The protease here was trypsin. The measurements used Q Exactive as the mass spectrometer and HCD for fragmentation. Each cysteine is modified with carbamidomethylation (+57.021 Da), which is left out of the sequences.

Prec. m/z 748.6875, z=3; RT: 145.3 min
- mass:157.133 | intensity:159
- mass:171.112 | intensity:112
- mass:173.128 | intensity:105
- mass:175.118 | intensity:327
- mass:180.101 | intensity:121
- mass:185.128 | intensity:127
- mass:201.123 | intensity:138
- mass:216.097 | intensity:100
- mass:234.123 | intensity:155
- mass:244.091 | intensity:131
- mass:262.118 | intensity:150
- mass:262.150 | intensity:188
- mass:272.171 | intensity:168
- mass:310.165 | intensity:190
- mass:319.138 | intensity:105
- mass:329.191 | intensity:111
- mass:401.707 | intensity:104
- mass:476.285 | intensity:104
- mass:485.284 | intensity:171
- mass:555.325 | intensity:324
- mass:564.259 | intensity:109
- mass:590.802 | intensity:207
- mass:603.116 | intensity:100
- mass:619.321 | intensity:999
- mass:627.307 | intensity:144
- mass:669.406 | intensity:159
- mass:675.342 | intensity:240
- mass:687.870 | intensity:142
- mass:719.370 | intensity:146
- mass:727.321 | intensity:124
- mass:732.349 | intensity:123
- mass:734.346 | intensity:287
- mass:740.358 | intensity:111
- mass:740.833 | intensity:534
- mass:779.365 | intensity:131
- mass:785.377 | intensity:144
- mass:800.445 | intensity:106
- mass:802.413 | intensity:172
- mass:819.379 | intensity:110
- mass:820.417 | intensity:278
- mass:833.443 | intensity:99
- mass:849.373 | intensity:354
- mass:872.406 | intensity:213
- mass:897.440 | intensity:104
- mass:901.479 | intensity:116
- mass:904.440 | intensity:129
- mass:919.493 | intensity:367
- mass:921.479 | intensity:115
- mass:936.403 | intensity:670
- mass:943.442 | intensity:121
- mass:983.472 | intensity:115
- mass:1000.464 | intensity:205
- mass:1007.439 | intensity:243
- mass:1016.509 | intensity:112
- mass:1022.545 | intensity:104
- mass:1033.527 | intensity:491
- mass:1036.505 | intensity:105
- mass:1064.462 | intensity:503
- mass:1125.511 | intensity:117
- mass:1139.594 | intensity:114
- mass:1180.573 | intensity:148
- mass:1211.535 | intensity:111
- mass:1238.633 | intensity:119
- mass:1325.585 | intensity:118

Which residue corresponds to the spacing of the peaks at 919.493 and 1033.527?
The residue mass of asparagine (N) is 114.043, which matches the gap of 114.034.

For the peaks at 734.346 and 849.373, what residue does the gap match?
The gap equals 115.027 and corresponds to aspartate (D), which has a residue mass of 115.027.

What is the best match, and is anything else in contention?
KAYLDQTVNFGASDDPM(+15.99)ISR
Certainty: confident

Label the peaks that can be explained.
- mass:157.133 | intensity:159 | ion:n/a
- mass:171.112 | intensity:112 | ion:n/a
- mass:173.128 | intensity:105 | ion:int(TV-CO)
- mass:175.118 | intensity:327 | ion:y1
- mass:180.101 | intensity:121 | ion:n/a
- mass:185.128 | intensity:127 | ion:n/a
- mass:201.123 | intensity:138 | ion:int(TV)
- mass:216.097 | intensity:100 | ion:int(GAS)
- mass:234.123 | intensity:155 | ion:int(NF-CO)
- mass:244.091 | intensity:131 | ion:int(DQ)
- mass:262.118 | intensity:150 | ion:int(NF)
- mass:262.150 | intensity:188 | ion:y2
- mass:272.171 | intensity:168 | ion:n/a
- mass:310.165 | intensity:190 | ion:y5^2
- mass:319.138 | intensity:105 | ion:int(NFG)
- mass:329.191 | intensity:111 | ion:n/a
- mass:401.707 | intensity:104 | ion:b7-H2O^2
- mass:476.285 | intensity:104 | ion:b4
- mass:485.284 | intensity:171 | ion:n/a
- mass:555.325 | intensity:324 | ion:y5-CH4SO
- mass:564.259 | intensity:109 | ion:n/a
- mass:590.802 | intensity:207 | ion:b10^2
- mass:603.116 | intensity:100 | ion:n/a
- mass:619.321 | intensity:999 | ion:y5
- mass:627.307 | intensity:144 | ion:n/a
- mass:669.406 | intensity:159 | ion:n/a
- mass:675.342 | intensity:240 | ion:n/a
- mass:687.870 | intensity:142 | ion:n/a
- mass:719.370 | intensity:146 | ion:b6
- mass:727.321 | intensity:124 | ion:n/a
- mass:732.349 | intensity:123 | ion:n/a
- mass:734.346 | intensity:287 | ion:y6
- mass:740.358 | intensity:111 | ion:n/a
- mass:740.833 | intensity:534 | ion:n/a
- mass:779.365 | intensity:131 | ion:n/a
- mass:785.377 | intensity:144 | ion:y7-CH4SO
- mass:800.445 | intensity:106 | ion:n/a
- mass:802.413 | intensity:172 | ion:b7-H2O
- mass:819.379 | intensity:110 | ion:n/a
- mass:820.417 | intensity:278 | ion:b7
- mass:833.443 | intensity:99 | ion:n/a
- mass:849.373 | intensity:354 | ion:y7
- mass:872.406 | intensity:213 | ion:y8-CH4SO
- mass:897.440 | intensity:104 | ion:n/a
- mass:901.479 | intensity:116 | ion:b8-H2O
- mass:904.440 | intensity:129 | ion:n/a
- mass:919.493 | intensity:367 | ion:b8
- mass:921.479 | intensity:115 | ion:n/a
- mass:936.403 | intensity:670 | ion:y8
- mass:943.442 | intensity:121 | ion:y9-CH4SO
- mass:983.472 | intensity:115 | ion:n/a
- mass:1000.464 | intensity:205 | ion:y10-CH4SO
- mass:1007.439 | intensity:243 | ion:y9
- mass:1016.509 | intensity:112 | ion:b9-NH3
- mass:1022.545 | intensity:104 | ion:n/a
- mass:1033.527 | intensity:491 | ion:b9
- mass:1036.505 | intensity:105 | ion:n/a
- mass:1064.462 | intensity:503 | ion:y10
- mass:1125.511 | intensity:117 | ion:n/a
- mass:1139.594 | intensity:114 | ion:n/a
- mass:1180.573 | intensity:148 | ion:n/a
- mass:1211.535 | intensity:111 | ion:y11
- mass:1238.633 | intensity:119 | ion:n/a
- mass:1325.585 | intensity:118 | ion:y12

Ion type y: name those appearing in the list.
y1, y2, y5, y6, y7, y8, y9, y10, y11 and y12.

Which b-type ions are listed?
b4, b6, b7, b8, b9 and b10.